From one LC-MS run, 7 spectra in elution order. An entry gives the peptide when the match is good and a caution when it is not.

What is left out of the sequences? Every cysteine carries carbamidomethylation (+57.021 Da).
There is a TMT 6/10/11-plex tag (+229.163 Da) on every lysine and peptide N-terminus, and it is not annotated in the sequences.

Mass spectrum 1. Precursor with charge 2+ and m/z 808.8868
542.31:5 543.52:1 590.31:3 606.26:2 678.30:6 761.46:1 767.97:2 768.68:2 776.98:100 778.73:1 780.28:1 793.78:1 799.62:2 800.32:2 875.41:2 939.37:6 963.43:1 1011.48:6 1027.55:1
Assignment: M(+15.99)NDSMDTSNK
Reliability: moderate, 70%
Lower-ranked matches: MNDSM(+15.99)DTSNK - very weak, 20%
The peaks do not settle the modification site.
Peak annotations (first sequence):
  606.26 b3
  678.30 y4
  939.37 b6
  1011.48 y7

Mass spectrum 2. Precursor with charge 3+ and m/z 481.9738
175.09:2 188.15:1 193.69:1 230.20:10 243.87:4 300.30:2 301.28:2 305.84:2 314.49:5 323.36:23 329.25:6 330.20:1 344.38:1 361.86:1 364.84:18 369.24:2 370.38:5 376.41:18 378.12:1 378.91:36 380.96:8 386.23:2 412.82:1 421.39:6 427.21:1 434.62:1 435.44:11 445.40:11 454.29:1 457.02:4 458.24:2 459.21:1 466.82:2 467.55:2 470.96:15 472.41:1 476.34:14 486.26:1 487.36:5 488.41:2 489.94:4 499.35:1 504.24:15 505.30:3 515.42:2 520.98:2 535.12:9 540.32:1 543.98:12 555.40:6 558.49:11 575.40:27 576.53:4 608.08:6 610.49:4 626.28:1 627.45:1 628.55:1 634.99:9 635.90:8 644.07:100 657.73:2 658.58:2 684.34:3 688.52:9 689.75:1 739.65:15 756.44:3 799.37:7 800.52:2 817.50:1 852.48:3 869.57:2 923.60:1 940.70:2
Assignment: RLQEIAQK
Reliability: very strong, 99%
Mods: only the fixed ones | Order not shown by the fragments: L2-Q3
Peak annotations:
  314.49 b3++
  376.41 y1
  378.91 b4++
  386.23 b1
  435.44 b5++
  470.96 b6++
  476.34 precursor-H2O+++
  487.36 y2-NH3
  488.41 y2-NH3 isotope
  504.24 y2
  505.30 y2 isotope
  535.12 b7++
  558.49 y3-NH3
  575.40 y3
  576.53 y3 isotope
  610.49 b3-NH3
  688.52 y4
  756.44 b4
  940.70 b6

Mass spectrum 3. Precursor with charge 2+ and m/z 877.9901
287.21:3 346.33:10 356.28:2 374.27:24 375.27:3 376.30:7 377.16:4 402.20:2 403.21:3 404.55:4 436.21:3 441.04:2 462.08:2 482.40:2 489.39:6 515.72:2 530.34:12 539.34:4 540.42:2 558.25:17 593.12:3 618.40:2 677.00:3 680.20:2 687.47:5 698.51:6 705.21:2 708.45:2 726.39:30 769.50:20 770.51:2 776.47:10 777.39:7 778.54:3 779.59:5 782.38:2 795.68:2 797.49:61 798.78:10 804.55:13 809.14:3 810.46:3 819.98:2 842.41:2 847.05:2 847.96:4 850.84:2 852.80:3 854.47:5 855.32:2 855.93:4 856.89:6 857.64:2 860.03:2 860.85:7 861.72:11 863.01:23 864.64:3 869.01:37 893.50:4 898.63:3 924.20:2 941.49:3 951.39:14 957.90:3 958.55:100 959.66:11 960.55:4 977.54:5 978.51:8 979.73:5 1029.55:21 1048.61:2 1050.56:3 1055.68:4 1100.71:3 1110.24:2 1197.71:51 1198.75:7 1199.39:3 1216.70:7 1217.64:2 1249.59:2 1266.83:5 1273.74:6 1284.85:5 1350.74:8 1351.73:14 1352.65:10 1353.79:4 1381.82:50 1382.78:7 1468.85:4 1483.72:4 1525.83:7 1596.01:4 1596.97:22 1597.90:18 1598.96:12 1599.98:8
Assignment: GSPSPAAPGPPAGPLPR
Reliability: very strong, 99%
Mods: only the fixed ones | Order not shown by the fragments: P3-S4, P11-A12, P14-R17
Peak annotations:
  287.21 b1
  346.33 a2
  356.28 b2-H2O
  374.27 b2
  375.27 b2 isotope
  482.40 y4
  530.34 a4
  539.34 y5
  558.25 b4
  698.51 a6
  708.45 b6-H2O
  726.39 b6
  769.50 a7
  797.49 b7
  804.55 y8
  861.72 y9
  869.01 precursor-H2O++
  958.55 y10
  959.66 y10 isotope
  1029.55 y11
  1048.61 b10
  1100.71 y12
  1197.71 y13
  1216.70 b12
  1217.64 b12 isotope
  1266.83 y14-H2O
  1273.74 b13
  1381.82 y15
  1382.78 y15 isotope
  1468.85 y16

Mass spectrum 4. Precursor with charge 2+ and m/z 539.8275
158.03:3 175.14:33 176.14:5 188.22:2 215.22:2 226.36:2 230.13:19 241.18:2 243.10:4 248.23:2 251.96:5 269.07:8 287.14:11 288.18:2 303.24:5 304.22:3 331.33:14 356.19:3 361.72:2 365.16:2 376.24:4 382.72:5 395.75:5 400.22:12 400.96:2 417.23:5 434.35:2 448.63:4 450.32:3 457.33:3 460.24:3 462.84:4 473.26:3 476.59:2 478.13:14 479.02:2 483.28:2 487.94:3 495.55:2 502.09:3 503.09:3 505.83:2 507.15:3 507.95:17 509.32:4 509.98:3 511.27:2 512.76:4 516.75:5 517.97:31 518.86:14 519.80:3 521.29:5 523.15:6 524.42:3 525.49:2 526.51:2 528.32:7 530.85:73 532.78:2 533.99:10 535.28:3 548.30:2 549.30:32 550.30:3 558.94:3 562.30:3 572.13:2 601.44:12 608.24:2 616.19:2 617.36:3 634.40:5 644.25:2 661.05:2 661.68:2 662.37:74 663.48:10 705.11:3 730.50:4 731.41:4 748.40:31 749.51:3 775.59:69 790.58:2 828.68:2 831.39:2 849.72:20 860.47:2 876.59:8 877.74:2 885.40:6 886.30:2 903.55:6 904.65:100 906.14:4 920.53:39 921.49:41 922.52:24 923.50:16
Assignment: TFAILER
Reliability: very strong, 99%
Mods: only the fixed ones | Order not shown by the fragments: none
Peak annotations:
  175.14 y1
  287.14 y2-NH3
  303.24 a1
  331.33 b1
  400.22 y3-NH3
  417.23 y3
  450.32 a2
  460.24 b2-H2O
  478.13 b2
  479.02 b2 isotope
  521.29 a3
  530.85 precursor-H2O++
  549.30 b3
  550.30 b3 isotope
  601.44 y5
  662.37 b4
  663.48 b4 isotope
  730.50 y6-H2O
  731.41 y6-NH3
  748.40 y6
  749.51 y6 isotope
  775.59 b5
  876.59 a6
  904.65 b6

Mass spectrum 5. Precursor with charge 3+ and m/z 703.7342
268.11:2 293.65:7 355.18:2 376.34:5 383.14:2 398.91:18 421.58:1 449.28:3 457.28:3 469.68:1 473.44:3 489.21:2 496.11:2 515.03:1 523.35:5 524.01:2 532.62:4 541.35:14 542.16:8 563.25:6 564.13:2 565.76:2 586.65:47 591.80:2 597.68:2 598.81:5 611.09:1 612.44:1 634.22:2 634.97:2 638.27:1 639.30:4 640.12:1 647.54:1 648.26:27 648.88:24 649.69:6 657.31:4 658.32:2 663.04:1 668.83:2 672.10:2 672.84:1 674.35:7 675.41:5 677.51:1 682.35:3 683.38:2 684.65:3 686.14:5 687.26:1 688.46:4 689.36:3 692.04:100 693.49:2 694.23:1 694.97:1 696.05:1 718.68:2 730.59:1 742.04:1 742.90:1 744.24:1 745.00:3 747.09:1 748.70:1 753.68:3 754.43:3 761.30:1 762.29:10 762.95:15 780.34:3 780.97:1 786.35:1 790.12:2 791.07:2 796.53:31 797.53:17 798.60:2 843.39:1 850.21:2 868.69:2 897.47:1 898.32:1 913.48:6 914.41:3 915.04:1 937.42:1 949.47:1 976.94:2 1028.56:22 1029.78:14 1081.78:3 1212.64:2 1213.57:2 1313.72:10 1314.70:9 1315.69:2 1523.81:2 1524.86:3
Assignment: ESDLPAADPSTPIPLK
Reliability: very strong, 99%
Mods: only the fixed ones | Order not shown by the fragments: E1-L4, P5-A7, P12-I13, P14-L15
Peak annotations:
  376.34 y1
  398.91 y5++
  541.35 y8++
  563.25 b9++
  586.65 y3
  648.26 b11-H2O++
  674.35 b4
  718.68 y12++
  762.29 b13++
  796.53 y5
  797.53 y5 isotope
  913.48 b7
  914.41 b7 isotope
  1028.56 b8
  1081.78 y8
  1212.64 b10
  1213.57 b10 isotope
  1313.72 b11
  1314.70 b11 isotope
  1523.81 b13

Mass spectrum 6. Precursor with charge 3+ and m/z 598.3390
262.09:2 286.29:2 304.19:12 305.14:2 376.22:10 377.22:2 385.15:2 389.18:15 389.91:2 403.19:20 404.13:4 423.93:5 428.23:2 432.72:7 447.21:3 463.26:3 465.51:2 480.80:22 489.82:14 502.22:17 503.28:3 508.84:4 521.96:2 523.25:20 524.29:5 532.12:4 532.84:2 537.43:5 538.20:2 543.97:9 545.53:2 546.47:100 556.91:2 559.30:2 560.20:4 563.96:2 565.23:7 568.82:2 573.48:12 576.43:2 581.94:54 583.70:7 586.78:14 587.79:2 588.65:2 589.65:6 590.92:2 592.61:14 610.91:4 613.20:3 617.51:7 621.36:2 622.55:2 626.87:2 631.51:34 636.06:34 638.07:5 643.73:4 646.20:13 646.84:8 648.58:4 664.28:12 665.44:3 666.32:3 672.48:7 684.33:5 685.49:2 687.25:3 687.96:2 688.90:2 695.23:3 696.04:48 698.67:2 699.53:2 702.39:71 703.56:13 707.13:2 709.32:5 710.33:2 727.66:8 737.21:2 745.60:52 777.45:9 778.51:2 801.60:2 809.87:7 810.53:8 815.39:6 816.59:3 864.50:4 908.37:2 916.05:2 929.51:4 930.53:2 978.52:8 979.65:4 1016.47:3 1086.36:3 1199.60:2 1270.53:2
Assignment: STFVLSNLAEVVER
Reliability: very strong, 99%
Mods: only the fixed ones | Order not shown by the fragments: S1-V4, E13-R14
Peak annotations:
  304.19 y2
  385.15 y3-H2O
  389.18 b5++
  403.19 y3
  404.13 y3 isotope
  480.80 b7-H2O++
  489.82 b7++
  502.22 y4
  503.28 y4 isotope
  508.84 y9++
  546.47 b8++
  581.94 b9++
  592.61 precursor-H2O+++
  631.51 y5
  646.20 b10++
  664.28 b4
  665.44 b4 isotope
  684.33 y6-H2O
  685.49 y6-H2O isotope
  696.04 b11++
  702.39 y6
  703.56 y6 isotope
  745.60 b12++
  777.45 b5
  778.51 b5 isotope
  815.39 y7
  816.59 y7 isotope
  864.50 b6
  929.51 y8
  930.53 y8 isotope
  978.52 b7
  979.65 b7 isotope
  1016.47 y9

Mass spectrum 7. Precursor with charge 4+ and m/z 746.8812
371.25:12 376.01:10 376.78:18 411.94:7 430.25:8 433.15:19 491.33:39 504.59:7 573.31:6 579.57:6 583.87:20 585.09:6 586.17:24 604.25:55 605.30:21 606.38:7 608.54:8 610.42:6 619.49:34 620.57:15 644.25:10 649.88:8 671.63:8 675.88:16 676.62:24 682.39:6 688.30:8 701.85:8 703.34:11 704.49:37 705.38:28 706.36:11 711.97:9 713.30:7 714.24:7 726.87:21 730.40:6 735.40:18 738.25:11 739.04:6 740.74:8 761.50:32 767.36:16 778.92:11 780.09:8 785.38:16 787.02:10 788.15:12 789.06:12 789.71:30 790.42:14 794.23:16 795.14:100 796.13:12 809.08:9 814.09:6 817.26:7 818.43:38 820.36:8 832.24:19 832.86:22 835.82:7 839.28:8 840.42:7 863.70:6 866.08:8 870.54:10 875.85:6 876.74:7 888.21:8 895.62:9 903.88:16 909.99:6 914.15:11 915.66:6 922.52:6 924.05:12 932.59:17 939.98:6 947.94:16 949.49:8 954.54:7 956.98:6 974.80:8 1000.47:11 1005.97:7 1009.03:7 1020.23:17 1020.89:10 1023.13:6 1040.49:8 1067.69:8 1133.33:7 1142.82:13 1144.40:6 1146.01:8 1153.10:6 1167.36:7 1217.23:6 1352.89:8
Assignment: TVLFAFEEAIGYM(+15.99)CCPFVLDK
Reliability: very strong, 99%
Mods: oxidation on M13 | Order not shown by the fragments: T1-V2, L3-A5, F6-E7, Y12-F17, D20-K21
Peak annotations:
  430.25 b2
  491.33 y2
  604.25 y3
  605.30 y3 isotope
  619.49 b9++
  675.88 b10++
  703.34 y4
  704.49 b11++
  761.50 b5
  789.71 y10++
  909.99 y13++
  974.80 y14++

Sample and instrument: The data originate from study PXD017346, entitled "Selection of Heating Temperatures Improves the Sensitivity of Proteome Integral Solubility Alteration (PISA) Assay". The sample originates from Homo sapiens. Lysates reduced (TCEP), alkylated (iodoacetamide), SP3 on-bead Lys-C/trypsin digestion, TMT labelling, pooling, high-pH reversed-phase fractionation into 24 fractions; LC-MS/MS with FAIMS on Orbitrap Fusion. Recorded for this sample: material: cell line lysate. The sample was digested using trypsin. Spectra were recorded on Orbitrap Fusion using CID fragmentation. MS2 resolution: low (0.5 m/z tolerance).